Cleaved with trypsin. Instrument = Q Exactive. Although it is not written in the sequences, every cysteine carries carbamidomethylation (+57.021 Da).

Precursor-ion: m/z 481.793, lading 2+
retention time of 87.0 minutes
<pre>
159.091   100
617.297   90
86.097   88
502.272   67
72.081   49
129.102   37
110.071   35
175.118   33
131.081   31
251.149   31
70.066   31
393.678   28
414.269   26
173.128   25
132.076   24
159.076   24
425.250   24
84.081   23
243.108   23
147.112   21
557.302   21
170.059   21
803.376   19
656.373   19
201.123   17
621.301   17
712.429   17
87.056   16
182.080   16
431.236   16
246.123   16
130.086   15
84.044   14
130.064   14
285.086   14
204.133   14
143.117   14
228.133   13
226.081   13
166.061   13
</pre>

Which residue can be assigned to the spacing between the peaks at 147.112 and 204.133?
Gap 57.021: glycine (G), residue mass 57.021.

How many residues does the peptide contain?
It contains 9 residues.

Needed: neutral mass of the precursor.
Evaluating 2 × (m/z − 1.00728) gives 961.571 Da.

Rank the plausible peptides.
LHAVQPLGK
Confidence in the match: firm, 99%

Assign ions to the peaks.
70.07  immonium P
72.08  immonium V
84.04  immonium Q-NH3
84.08  immonium K-NH3
86.10  immonium L/I
110.07  immonium H
129.10  y1-H2O
130.09  y1-NH3
147.11  y1
204.13  y2
251.15  b2
414.27  y4
425.25  y8++
712.43  y7

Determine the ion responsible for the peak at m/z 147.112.
m/z 147.112 is labelled y1, which refers to the last residue (K), charge 1+.

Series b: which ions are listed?
b2.

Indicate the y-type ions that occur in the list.
y1, y2, y4, y7 and y8.

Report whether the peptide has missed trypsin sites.
None present.